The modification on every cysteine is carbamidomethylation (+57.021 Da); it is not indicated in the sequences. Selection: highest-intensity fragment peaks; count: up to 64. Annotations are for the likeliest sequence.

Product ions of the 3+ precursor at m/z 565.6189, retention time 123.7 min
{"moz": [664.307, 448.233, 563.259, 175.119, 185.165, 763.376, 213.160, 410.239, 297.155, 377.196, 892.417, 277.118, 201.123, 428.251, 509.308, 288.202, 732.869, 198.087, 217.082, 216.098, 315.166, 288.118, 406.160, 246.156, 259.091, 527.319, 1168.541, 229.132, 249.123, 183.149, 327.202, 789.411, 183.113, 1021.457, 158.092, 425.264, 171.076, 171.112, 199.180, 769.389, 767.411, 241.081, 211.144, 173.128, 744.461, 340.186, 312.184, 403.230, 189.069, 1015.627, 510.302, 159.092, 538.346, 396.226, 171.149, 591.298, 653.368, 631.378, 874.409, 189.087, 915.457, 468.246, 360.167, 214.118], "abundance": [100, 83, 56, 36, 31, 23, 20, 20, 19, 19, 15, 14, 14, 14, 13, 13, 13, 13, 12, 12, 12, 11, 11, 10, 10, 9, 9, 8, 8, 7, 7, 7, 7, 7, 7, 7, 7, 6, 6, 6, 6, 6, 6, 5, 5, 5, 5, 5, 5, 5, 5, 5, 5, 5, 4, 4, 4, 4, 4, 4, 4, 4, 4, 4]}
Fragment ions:
175.119 → y1 +R
246.156 → y2 +A
377.196 → y3 +M
448.233 → y4 +A
563.259 → y5 +D
664.307 → y6 +T
763.376 → y7 +V
892.417 → y8 +E
1021.457 → y9 +E
213.160 → b2 +IV
327.202 → b3 +N
428.251 → b4 +T
527.319 → b5 +V
158.092 → y1-17
229.132 → y2-17
360.167 → y3-17
874.409 → y8-18
410.239 → b4-18
509.308 → b5-18
185.165 → a2
173.128 → internal TV-28
183.113 → internal TV-18
189.087 → internal TD-28
198.087 → internal NT-18
201.123 → internal TV
214.118 → internal VN
216.098 → internal NT
217.082 → internal TD
241.081 → internal EE-18
249.123 → internal FE-28
259.091 → internal EE
277.118 → internal FE
288.118 → internal TDA
297.155 → internal VNT-18
315.166 → internal VNT
406.160 → internal FEE
Match: IVNTVFEEVTDAMAR (almost certain)
Formula: C73H119N19O25S
Calculated mass: 1693.8345 Da
Precursor mass error: +0.2 ppm
Cleavages seen: 13 of 14
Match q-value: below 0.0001
Observed mass: 1693.835 Da
Order not shown by the fragments: I1-V2

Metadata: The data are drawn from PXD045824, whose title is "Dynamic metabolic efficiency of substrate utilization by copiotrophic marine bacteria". Species in the dataset: Alteromonas macleodii and Ruegeria pomeroyi DSS-3. Two copiotrophic marine bacteria, Ruegeria pomeroyi DSS-3 and Alteromonas macleodii MIT1002, were grown in batch culture on glucose, acetate, or both at equal carbon equivalents. Growth, uptake, respiration and gene and protein expression were followed through the growth cycle to understand determinants of bacterial growth and carbon use efficiency. Proteomes of biological triplicates were measured by label-free LC-MS/MS. The sample: strain: DSS-3; material: cells; medium: glucose + acetate. Protease for the digest: trypsin. Instrument of acquisition: Orbitrap Fusion.